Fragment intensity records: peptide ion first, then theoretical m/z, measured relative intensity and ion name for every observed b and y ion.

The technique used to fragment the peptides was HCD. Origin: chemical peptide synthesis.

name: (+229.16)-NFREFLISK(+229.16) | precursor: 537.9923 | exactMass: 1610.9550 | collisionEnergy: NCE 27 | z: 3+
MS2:
324.195  0.20 = b3++
376.276  0.20 = y1
463.308  1.00 = y2
518.792  0.20 = b6++
575.335  0.20 = b7++
576.392  0.60 = y3
689.476  0.20 = y4

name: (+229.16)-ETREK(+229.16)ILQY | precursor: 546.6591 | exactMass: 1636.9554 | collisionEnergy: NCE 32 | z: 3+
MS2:
182.081  0.18 = y1
308.684  0.07 = b3++
310.140  0.11 = y2
359.213  0.43 = b1
373.206  0.11 = b4++
460.260  0.04 = b2
551.835  0.04 = b5++
589.858  0.07 = y7++
608.377  0.18 = b6++
640.382  1.00 = y8++
664.919  0.29 = b7++
728.948  0.18 = b8++
745.404  0.07 = b4
893.566  0.07 = y5
1022.608  0.07 = y6

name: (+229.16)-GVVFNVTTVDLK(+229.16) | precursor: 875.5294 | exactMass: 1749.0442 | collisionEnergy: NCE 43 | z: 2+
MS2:
287.192  0.57 = b1
376.276  0.37 = y1
386.260  1.00 = b2
485.328  0.65 = b3
489.360  0.68 = y2
604.387  0.26 = y3
632.397  0.29 = b4
703.455  0.07 = y4
746.440  0.48 = b5
804.503  0.08 = y5
845.508  0.13 = b6
905.551  0.09 = y6
946.556  0.06 = b7
1004.619  0.03 = y7
1047.604  0.03 = b8
1118.662  0.03 = y8
1146.672  0.01 = b9
1261.699  0.05 = b10
1265.730  0.02 = y9